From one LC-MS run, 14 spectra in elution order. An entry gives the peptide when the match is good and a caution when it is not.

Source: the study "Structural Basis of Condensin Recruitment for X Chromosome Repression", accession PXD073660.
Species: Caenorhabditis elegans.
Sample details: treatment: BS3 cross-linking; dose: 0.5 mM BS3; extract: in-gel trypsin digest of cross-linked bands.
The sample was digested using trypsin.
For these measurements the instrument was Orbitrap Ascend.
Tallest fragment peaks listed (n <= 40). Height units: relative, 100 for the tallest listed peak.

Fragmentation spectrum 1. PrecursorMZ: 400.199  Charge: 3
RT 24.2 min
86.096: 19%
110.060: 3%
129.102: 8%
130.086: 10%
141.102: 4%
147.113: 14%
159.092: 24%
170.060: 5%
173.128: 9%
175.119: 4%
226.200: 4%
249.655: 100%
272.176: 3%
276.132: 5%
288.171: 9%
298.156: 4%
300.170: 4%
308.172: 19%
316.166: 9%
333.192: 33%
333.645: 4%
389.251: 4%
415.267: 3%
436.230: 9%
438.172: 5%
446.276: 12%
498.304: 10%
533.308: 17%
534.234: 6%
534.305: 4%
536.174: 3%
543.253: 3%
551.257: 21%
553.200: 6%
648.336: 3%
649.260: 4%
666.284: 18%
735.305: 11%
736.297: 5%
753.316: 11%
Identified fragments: 147.11 -> y_1 | 333.19 -> y_2 | 446.28 -> y_3 | 533.31 -> y_4 | 648.34 -> y_5 | 543.25 -> y_8^2 | 308.17 -> b_2 | 436.23 -> b_3 | 551.26 -> b_4 | 276.13 -> b_4^2 | 666.28 -> b_5 | 333.65 -> b_5^2 | 753.32 -> b_6 | 129.10 -> y_1-H2O | 130.09 -> y_1-NH3 | 316.17 -> y_2-NH3 | 534.23 -> b_4-NH3 | 649.26 -> b_5-NH3 | 735.31 -> b_6-H2O | 736.30 -> b_6-NH3 | 272.18 -> int. LW-CO | 300.17 -> int. LW | 438.17 -> int. H[+57.0215]QD | 553.20 -> int. H[+57.0215]QDD | 86.10 -> immonium L/I | 159.09 -> immonium W
Best match: IH[+57.0215]QDDSLWK (toss-up, 55%); or [+57.0215]-IHQDDSLWK (long shot, 20%); or anything else (long shot, 25%)
The peaks do not settle the modification site.

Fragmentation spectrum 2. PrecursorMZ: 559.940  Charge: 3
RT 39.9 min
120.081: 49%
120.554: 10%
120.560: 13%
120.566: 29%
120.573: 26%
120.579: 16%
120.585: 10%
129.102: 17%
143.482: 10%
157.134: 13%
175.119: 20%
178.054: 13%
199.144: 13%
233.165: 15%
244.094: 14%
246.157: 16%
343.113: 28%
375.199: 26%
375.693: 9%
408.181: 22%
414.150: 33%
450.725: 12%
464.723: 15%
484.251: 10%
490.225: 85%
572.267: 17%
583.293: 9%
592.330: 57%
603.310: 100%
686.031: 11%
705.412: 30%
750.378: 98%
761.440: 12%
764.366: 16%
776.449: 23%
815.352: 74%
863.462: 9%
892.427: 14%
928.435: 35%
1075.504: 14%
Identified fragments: 175.12 -> y_1 | 246.16 -> y_2 | 375.20 -> y_3 | 490.23 -> y_4 | 603.31 -> y_5 | 750.38 -> y_6 | 375.69 -> y_6^2 | 863.46 -> y_7 | 244.09 -> b_2 | 572.27 -> b_5 | 815.35 -> b_7 | 408.18 -> b_7^2 | 928.44 -> b_8 | 464.72 -> b_8^2 | 1075.50 -> b_9 | 120.08 -> immonium F
Best match: N[+0.9840]QKAEQDLFIDEAR (likely, 75%); or NQ[+0.9840]KAEQDLFIDEAR (long shot, 25%)
The peaks do not settle the modification site.
Protein's organism: Caenorhabditis elegans

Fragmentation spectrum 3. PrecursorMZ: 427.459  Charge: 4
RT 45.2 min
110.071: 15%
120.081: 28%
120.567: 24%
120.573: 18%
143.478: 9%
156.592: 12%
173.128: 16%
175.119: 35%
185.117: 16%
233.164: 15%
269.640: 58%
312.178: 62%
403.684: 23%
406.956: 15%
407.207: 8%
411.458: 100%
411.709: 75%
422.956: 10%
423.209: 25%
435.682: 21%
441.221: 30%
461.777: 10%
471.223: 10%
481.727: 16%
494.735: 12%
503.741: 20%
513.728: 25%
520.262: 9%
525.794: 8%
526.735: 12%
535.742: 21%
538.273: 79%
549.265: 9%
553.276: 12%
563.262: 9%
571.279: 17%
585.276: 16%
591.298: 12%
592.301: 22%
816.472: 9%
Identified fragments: 175.12 -> y_1 | 312.18 -> y_2 | 156.59 -> y_2^2 | 441.22 -> y_3 | 538.27 -> y_4 | 269.64 -> y_4^2 | 423.21 -> y_3-H2O | 520.26 -> y_4-H2O | 173.13 -> a_2 | 411.46 -> prec-CH4SO^4 | 422.96 -> prec-H2O^4 | 110.07 -> immonium H | 411.71 -> prec-CH4SO^4 13C
Best match: LSM[+15.9949]IIEEVTVPEHR, carrying a calcium ion in place of two protons (+37.947 Da) at an undetermined site (toss-up, 40%); or anything else (toss-up, 60%)

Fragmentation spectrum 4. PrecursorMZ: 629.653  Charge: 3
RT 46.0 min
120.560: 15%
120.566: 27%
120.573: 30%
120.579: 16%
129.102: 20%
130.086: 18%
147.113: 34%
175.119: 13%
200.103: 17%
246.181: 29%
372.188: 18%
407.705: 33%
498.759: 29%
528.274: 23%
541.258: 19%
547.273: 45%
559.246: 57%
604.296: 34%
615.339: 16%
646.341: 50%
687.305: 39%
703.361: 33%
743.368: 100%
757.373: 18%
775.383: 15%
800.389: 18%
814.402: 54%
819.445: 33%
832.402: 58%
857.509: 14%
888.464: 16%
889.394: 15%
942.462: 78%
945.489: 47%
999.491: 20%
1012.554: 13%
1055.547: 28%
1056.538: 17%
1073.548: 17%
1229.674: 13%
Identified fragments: 147.11 -> y_1 | 246.18 -> y_2 | 547.27 -> y_5 | 646.34 -> y_6 | 832.40 -> y_7 | 945.49 -> y_8 | 1073.55 -> y_9 | 559.25 -> b_5 | 743.37 -> b_7 | 372.19 -> b_7^2 | 814.40 -> b_8 | 407.71 -> b_8^2 | 942.46 -> b_9 | 1055.55 -> b_10 | 528.27 -> b_10^2 | 129.10 -> y_1-H2O | 130.09 -> y_1-NH3 | 200.10 -> int. AQ
Best match: RSEADALAQLE[+57.0215]VGEDVK (toss-up, 50%); or RSEADALAQLEVGED[+57.0215]VK (long shot, 10%); or RSEADALAQLEVGE[+57.0215]DVK (long shot, 10%); or anything else (long shot, 30%)
The peaks do not settle the modification site.

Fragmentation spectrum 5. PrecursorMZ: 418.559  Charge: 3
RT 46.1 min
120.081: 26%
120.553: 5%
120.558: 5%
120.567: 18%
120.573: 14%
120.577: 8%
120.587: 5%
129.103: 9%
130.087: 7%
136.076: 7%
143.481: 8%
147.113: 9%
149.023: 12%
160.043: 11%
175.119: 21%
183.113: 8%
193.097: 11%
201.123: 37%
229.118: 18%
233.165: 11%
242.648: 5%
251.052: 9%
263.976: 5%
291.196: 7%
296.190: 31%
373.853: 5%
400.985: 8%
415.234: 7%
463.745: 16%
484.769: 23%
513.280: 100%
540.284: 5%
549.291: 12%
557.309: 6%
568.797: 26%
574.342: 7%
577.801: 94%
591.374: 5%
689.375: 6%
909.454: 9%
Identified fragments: 175.12 -> y_1 | 591.37 -> y_4 | 296.19 -> y_4^2 | 463.75 -> y_6^2 | 513.28 -> y_7^2 | 577.80 -> y_8^2 | 229.12 -> b_2 | 540.28 -> b_8^2 | 574.34 -> y_4-NH3 | 909.45 -> y_6-NH3 | 568.80 -> y_8-H2O^2 | 201.12 -> a_2 | 120.08 -> immonium F | 136.08 -> immonium Y
Best match: VEVYD[+57.0215]IFRR (likely, 65%); or anything else (long shot, 35%)

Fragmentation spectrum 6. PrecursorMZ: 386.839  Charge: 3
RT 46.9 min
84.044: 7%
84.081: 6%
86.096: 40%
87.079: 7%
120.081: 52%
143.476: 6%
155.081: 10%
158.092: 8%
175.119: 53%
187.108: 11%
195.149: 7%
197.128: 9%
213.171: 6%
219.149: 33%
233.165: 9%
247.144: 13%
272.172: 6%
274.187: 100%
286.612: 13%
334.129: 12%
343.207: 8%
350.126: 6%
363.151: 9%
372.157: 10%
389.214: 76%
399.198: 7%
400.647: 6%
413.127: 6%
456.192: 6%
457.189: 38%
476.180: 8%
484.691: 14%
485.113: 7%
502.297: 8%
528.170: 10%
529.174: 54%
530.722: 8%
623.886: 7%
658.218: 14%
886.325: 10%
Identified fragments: 175.12 -> y_1 | 274.19 -> y_2 | 389.21 -> y_3 | 502.30 -> y_4 | 247.14 -> b_2 | 528.17 -> b_4 | 158.09 -> y_1-NH3 | 219.15 -> a_2 | 84.04 -> immonium E-H2O | 86.10 -> immonium L/I | 120.08 -> immonium F
Best match: VFLDEIDVR plus an iron(III) ion in place of three protons (+52.911 Da), site not determined (very likely, 90%)
Protein's organism: Caenorhabditis elegans

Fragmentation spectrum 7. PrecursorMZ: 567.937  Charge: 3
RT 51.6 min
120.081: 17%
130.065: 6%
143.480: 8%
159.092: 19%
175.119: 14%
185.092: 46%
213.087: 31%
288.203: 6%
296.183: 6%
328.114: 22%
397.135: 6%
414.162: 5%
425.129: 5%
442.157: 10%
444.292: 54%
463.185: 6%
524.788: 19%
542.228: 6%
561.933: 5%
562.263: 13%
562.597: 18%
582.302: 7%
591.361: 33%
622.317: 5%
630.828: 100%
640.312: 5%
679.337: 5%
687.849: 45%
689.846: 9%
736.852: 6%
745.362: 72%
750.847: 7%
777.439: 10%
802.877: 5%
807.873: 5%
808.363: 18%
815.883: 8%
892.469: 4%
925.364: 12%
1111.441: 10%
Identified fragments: 175.12 -> y_1 | 288.20 -> y_2 | 444.29 -> y_4 | 591.36 -> y_5 | 296.18 -> y_5^2 | 777.44 -> y_6 | 892.47 -> y_7 | 524.79 -> y_8^2 | 582.30 -> y_9^2 | 630.83 -> y_10^2 | 687.85 -> y_11^2 | 745.36 -> y_12^2 | 802.88 -> y_13^2 | 213.09 -> b_2 | 328.11 -> b_3 | 442.16 -> b_4 | 925.36 -> b_8 | 463.19 -> b_8^2 | 1111.44 -> b_9 | 622.32 -> y_10-NH3^2 | 679.34 -> y_11-NH3^2 | 736.85 -> y_12-NH3^2 | 425.13 -> b_4-NH3 | 185.09 -> a_2 | 414.16 -> a_4 | 561.93 -> prec-H2O^3 | 562.26 -> prec-NH3^3 | 120.08 -> immonium F | 159.09 -> immonium W | 562.60 -> prec-NH3^3 13C
Best match: [+26.0157]-ADDNPDRDWFGVIR (likely, 80%); or anything else (long shot, 20%)

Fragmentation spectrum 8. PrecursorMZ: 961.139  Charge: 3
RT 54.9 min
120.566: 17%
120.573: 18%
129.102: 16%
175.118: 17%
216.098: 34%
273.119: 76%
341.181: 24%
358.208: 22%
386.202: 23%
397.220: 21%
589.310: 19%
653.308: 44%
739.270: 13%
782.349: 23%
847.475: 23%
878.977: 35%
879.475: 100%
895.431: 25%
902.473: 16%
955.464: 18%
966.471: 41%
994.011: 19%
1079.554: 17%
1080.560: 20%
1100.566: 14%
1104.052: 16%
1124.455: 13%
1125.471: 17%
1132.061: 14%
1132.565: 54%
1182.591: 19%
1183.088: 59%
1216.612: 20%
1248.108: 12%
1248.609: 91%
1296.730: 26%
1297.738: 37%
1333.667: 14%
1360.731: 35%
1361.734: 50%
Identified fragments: 175.12 -> y_1 | 653.31 -> y_5 | 782.35 -> y_6 | 895.43 -> y_7 | 966.47 -> y_8 | 1079.55 -> y_9 | 1360.73 -> y_12 | 878.98 -> y_16^2 | 1132.06 -> y_21^2 | 1182.59 -> y_22^2 | 1248.11 -> y_23^2 | 216.10 -> b_2 | 273.12 -> b_3 | 386.20 -> b_4 | 1124.46 -> b_11 | 589.31 -> y_5-CH4SO | 902.47 -> y_8-CH4SO | 1296.73 -> y_12-CH4SO | 358.21 -> a_4 | 397.22 -> int. PGNK | 879.48 -> y_16^2 13C | 1080.56 -> y_9 13C | 1132.57 -> y_21^2 13C | 1183.09 -> y_22^2 13C | 1248.61 -> y_23^2 13C | 1297.74 -> y_12-CH4SO 13C | 1361.73 -> y_12 13C
Best match: TNGIMTGGYNDPGNKPALIALEPM[+15.9949]YAR with an M+1 precursor (long shot, 35%); or TNGIMTGGYNDPGN[+0.9840]KPALIALEPM[+15.9949]YAR (long shot, 30%); or TNGIMTGGYN[+0.9840]DPGNKPALIALEPM[+15.9949]YAR (long shot, 20%); or anything else (long shot, 15%)
Protein's organism: Caenorhabditis elegans

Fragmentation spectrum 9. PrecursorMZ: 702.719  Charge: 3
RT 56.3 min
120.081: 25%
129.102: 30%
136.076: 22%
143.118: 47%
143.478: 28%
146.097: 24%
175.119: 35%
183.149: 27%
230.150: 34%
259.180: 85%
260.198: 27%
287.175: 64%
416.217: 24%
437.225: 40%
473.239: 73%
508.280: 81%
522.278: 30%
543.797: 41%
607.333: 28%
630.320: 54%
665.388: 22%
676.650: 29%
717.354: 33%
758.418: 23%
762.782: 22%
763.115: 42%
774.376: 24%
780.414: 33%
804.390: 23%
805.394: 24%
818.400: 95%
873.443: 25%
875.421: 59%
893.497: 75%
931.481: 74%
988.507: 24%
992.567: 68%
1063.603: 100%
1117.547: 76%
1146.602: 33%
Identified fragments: 260.20 -> y_2 | 665.39 -> y_5 | 780.41 -> y_6 | 893.50 -> y_7 | 992.57 -> y_8 | 1063.60 -> y_9 | 630.32 -> b_5 | 758.42 -> b_6 | 873.44 -> b_7 | 437.23 -> b_7^2 | 522.28 -> b_9^2 | 607.33 -> b_11^2 | 129.10 -> y_1-H2O | 136.08 -> immonium Y
Best match: [+57.0215]-RTISDKDGIAVIDLYELK (long shot, 35%); or RTISD[+57.0215]KDGIAVIDLYELK (long shot, 30%); or anything else (long shot, 35%)
The peaks do not settle the modification site.

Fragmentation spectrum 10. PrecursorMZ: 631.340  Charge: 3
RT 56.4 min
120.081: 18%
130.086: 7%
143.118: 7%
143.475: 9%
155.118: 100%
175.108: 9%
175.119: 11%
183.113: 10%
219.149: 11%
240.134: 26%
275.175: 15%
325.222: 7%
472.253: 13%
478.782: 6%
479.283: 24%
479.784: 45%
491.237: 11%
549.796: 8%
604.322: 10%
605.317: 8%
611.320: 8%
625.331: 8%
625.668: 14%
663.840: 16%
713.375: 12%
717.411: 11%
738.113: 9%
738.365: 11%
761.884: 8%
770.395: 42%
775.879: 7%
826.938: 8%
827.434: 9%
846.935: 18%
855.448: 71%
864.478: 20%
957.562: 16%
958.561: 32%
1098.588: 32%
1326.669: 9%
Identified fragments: 175.12 -> y_1 | 491.24 -> y_4 | 604.32 -> y_5 | 717.41 -> y_6 | 864.48 -> y_7 | 1098.59 -> y_9 | 549.80 -> y_9^2 | 1326.67 -> y_11 | 663.84 -> y_11^2 | 713.38 -> y_12^2 | 770.40 -> y_13^2 | 826.94 -> y_14^2 | 855.45 -> y_15^2 | 183.11 -> b_2 | 240.13 -> b_3 | 761.88 -> y_13-NH3^2 | 846.94 -> y_15-NH3^2 | 155.12 -> a_2 | 625.33 -> prec-H2O^3 | 120.08 -> immonium F | 625.67 -> prec-H2O^3 13C | 827.43 -> y_14^2 13C
Best match: [+26.0157]-GVGLNVNNPHFLIMQGR (likely, 80%); or anything else (long shot, 20%)

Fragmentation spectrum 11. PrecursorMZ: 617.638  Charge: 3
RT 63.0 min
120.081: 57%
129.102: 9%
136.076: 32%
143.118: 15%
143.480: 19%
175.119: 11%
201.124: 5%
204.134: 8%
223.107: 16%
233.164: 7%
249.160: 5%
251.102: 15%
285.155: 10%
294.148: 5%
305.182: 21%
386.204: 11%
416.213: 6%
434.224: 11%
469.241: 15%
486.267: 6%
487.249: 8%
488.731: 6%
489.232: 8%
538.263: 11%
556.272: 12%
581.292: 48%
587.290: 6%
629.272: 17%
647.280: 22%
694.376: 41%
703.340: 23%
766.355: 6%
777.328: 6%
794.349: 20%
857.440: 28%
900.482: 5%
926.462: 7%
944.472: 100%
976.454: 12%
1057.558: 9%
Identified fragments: 204.13 -> y_2 | 305.18 -> y_3 | 434.22 -> y_4 | 581.29 -> y_5 | 694.38 -> y_6 | 857.44 -> y_7 | 944.47 -> y_8 | 1057.56 -> y_9 | 285.16 -> b_2 | 386.20 -> b_3 | 487.25 -> b_4 | 647.28 -> b_5 | 794.35 -> b_6 | 129.10 -> y_1-H2O | 416.21 -> y_4-H2O | 926.46 -> y_8-H2O | 469.24 -> b_4-H2O | 629.27 -> b_5-H2O | 777.33 -> b_6-NH3 | 976.45 -> b_8-H2O | 143.12 -> a_1 | 766.36 -> a_6 | 201.12 -> int. IS | 223.11 -> int. SY-CO | 251.10 -> int. SY | 120.08 -> immonium F | 136.08 -> immonium Y
Best match: [+57.0215]-INTTC[+57.0215]FISYIFETGK (likely, 75%); or anything else (long shot, 25%)

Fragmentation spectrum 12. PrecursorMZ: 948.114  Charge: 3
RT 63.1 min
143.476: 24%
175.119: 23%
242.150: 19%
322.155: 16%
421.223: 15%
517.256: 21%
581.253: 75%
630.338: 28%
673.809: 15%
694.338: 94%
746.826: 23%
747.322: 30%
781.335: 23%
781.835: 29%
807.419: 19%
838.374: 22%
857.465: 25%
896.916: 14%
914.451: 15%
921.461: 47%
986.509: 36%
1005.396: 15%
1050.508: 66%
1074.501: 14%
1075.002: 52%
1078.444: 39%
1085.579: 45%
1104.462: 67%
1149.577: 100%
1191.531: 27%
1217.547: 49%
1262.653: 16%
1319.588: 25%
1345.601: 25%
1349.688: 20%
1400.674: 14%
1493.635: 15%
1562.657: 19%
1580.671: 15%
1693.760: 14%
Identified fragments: no assignments
Best match: unassigned

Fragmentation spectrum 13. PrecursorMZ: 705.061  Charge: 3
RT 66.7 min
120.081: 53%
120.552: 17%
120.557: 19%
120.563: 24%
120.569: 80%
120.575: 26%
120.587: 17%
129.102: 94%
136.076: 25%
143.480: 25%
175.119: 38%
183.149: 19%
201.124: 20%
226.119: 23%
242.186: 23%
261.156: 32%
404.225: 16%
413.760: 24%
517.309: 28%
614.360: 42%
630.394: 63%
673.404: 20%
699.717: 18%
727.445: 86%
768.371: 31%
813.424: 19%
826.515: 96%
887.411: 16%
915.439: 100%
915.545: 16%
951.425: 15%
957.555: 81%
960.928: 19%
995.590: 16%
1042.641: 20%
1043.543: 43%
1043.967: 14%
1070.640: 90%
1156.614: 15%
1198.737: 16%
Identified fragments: 261.16 -> y_2 | 768.37 -> y_6 | 915.44 -> y_7 | 1043.54 -> y_8 | 1156.61 -> y_9 | 614.36 -> b_5 | 727.45 -> b_6 | 826.52 -> b_7 | 413.76 -> b_7^2 | 957.56 -> b_8 | 1070.64 -> b_9 | 1198.74 -> b_10 | 673.40 -> b_11^2 | 129.10 -> a_1 | 1042.64 -> a_9 | 201.12 -> int. SI | 242.19 -> int. LK | 120.08 -> immonium F
Best match: [+57.0215]-VRSTIIVMLKFFC[+57.0215]SINK (toss-up, 40%); or anything else (toss-up, 60%)

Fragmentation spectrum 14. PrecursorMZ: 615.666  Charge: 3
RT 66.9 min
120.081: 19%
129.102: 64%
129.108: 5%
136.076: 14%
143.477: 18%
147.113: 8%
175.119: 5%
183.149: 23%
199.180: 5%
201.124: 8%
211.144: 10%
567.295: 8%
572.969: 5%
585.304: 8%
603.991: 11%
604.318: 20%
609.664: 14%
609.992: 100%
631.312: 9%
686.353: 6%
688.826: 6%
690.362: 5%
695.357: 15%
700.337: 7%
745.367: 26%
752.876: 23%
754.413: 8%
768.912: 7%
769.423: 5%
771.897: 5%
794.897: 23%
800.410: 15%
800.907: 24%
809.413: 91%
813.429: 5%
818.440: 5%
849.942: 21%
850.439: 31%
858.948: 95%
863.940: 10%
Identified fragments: 147.11 -> y_1 | 585.30 -> y_4 | 769.42 -> y_6 | 695.36 -> y_11^2 | 752.88 -> y_12^2 | 809.41 -> y_13^2 | 858.95 -> y_14^2 | 572.97 -> y_14^3 | 849.94 -> b_14^2 | 129.10 -> y_1-H2O | 567.30 -> y_4-H2O | 800.41 -> y_13-H2O^2 | 800.91 -> y_13-NH3^2 | 850.44 -> y_14-NH3^2 | 211.14 -> b_2-NH3 | 609.66 -> prec-H2O^3 | 609.99 -> prec-NH3^3 | 120.08 -> immonium F | 136.08 -> immonium Y
Best match: KVIDLIVQELAQFYK, carrying a calcium ion in place of two protons (+37.947 Da) at an undetermined site (very likely, 90%)
Protein's organism: Caenorhabditis elegans